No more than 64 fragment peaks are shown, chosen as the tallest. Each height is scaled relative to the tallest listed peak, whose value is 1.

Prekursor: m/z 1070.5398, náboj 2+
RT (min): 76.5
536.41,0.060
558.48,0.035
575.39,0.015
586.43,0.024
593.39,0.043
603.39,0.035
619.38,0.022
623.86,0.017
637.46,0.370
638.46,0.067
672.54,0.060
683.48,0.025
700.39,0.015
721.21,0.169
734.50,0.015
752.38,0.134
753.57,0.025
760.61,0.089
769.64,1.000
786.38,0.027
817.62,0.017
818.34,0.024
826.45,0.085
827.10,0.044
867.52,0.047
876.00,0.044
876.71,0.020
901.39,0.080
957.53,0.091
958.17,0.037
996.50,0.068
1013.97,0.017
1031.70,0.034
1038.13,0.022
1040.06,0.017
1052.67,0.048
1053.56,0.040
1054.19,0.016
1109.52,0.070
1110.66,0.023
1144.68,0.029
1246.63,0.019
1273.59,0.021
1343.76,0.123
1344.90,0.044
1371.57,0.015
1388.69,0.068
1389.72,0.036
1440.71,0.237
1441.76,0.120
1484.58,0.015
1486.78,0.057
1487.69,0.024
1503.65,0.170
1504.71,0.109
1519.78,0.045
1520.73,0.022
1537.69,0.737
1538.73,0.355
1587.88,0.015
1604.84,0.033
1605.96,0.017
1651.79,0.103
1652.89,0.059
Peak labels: 536.41 y4+, 637.46 y5+ +T, 752.38 y6+ +D, 867.52 y7+ +D, 996.50 y8+ +E, 1109.52 y9+ +L, 1343.76 y11+ +PH, 1440.71 y12+ +P, 721.21 y12++, 1537.69 y13+ +P, 769.64 y13++, 1651.79 y14+ +N, 826.45 y14++, 876.00 y15++ +V, 957.53 y16++ +Y, 603.39 b5+, 700.39 b6+ +P, 1031.70 b9+ +PPH, 1144.68 b10+ +L, 1273.59 b11+ +E, 1388.69 b12+ +D, 1503.65 b13+ +D, 1604.84 b14+ +T, 619.38 y5-H2O+, 1519.78 y13-H2O+, 760.61 y13-H2O++, 586.43 b5-NH3+, 683.48 b6-NH3+, 1486.78 b13-NH3+, 638.46 y5+ isotope, 753.57 y6+ isotope, 1110.66 y9+ isotope, 1344.90 y11+ isotope, 1389.72 b12+ isotope, 1441.76 y12+ isotope, 1487.69 b13-NH3+ isotope, 1504.71 b13+ isotope, 1538.73 y13+ isotope, 1605.96 b14+ isotope, 1652.89 y14+ isotope
Likeliest peptide: LLYVNPPPHLEDDTPYTR (firm, 99%)
Molecular formula: C98H146N24O30; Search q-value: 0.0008; Neutral mass: 2139.065 Da

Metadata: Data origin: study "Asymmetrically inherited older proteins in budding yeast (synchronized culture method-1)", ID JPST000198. Sample source (organism): Saccharomyces cerevisiae. Sample conditions: material: daughter cells; treatment: alpha-factor synchronization; time: one cell cycle after G1 release; fraction: fraction 5. Proteins were subjected to digestion with trypsin. What were the spectra measured on? LTQ Orbitrap. Fragments were measured at unit resolution, so match them within 0.5 m/z.